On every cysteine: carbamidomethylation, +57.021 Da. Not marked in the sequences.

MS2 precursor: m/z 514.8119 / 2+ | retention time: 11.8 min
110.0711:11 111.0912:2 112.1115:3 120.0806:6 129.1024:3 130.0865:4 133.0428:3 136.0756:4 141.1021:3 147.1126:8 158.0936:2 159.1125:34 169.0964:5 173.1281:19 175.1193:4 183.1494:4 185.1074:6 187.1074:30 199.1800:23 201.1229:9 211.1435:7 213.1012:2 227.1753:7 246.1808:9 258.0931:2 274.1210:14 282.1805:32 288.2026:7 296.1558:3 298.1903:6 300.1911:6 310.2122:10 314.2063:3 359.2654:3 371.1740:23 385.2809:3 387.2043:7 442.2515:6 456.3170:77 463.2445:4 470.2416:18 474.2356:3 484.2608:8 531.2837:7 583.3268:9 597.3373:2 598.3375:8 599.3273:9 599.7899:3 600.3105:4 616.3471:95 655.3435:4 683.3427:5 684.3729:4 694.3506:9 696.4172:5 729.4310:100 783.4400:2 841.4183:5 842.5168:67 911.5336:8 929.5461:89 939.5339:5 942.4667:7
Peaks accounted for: y1-H2O = 129.1024, y1-NH3 = 130.0865, C(cam) immonium = 133.0428, y1 = 147.1126, a2 = 159.1125, b2-H2O = 169.0964, internal SL-CO = 173.1281, internal PL-CO = 183.1494, b2 = 187.1074, internal LI-CO = 199.1800, internal SL = 201.1229, internal PL = 211.1435, internal LI = 227.1753, y2 = 246.1808, internal IC = 274.1210, b3-H2O = 282.1805, b3 = 300.1911, internal PLV = 310.2122, internal SLI = 314.2063, y3 = 359.2654, internal ICP = 371.1740, internal LIC = 387.2043, y4 = 456.3170, internal CPLV = 470.2416, internal SLIC = 474.2356, internal LICP = 484.2608, y5 = 616.3471, y6 = 729.4310, b7 = 783.4400, y7 = 842.5168, y8-H2O = 911.5336, y8 = 929.5461
Peptide candidates:
- VSLICPLVK, high
Modified residues: only the fixed ones; Molecular formula: C47H85N11O12S; Theoretical neutral mass: 1027.6100 Da; Mass error: -0.7 ppm; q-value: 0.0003; Neutral mass: 1027.609 Da

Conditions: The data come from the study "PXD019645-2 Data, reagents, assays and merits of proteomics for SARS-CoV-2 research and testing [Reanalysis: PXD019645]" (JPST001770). Protease used: trypsin. The instrument used was Orbitrap Fusion Lumos.